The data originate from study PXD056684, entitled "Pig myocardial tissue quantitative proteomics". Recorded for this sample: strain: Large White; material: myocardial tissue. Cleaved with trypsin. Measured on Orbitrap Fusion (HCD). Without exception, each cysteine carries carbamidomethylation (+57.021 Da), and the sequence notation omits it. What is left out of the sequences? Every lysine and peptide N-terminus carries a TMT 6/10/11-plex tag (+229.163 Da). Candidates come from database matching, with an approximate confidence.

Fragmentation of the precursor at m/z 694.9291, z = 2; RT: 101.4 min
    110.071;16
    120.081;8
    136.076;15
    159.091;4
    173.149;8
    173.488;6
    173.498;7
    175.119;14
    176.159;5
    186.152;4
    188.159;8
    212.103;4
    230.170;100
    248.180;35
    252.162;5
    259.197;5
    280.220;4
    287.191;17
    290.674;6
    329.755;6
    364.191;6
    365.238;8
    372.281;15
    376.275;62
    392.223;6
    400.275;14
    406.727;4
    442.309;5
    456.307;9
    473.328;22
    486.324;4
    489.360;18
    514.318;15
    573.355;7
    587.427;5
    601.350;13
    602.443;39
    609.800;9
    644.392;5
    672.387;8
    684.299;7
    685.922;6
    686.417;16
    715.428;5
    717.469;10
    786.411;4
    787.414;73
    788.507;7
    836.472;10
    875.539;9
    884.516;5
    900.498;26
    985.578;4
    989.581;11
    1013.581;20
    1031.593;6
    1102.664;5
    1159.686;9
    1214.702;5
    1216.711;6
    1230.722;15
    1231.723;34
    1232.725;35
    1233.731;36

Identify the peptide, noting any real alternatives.
GLNSADLLK, probability 0.99

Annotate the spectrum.
ion	m/z
y1	376.275
y2	489.360
y3	602.443
y4	717.469
y5	788.507
y6	875.539
y7	989.581
y8	1102.664
b1	287.191
b2	400.275
b3	514.318
b4	601.350
b5	672.387
b6	787.414
b7	900.498
b8	1013.581
a1	259.197
a2	372.281
a3	486.324
a4	573.355
a5	644.392
precursor-H2O++	685.922
precursor-NH3++	686.417
tag ion	230.170